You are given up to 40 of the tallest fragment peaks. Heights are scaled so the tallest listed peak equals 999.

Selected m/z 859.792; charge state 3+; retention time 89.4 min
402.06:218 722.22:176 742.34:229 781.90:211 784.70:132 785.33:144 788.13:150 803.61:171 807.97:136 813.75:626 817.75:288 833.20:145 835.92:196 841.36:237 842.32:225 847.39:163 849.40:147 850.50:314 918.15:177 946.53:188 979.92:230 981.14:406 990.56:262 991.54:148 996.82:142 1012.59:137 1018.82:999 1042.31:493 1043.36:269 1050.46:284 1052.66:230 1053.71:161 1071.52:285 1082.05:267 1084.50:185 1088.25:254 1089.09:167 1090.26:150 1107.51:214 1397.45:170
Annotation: none made
Potential peptides: none found
Observed mass: 2576.354 Da

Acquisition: Cleavage enzyme: trypsin. Acquired with CID fragmentation. Fragments were measured at unit resolution, so match them within 0.5 m/z.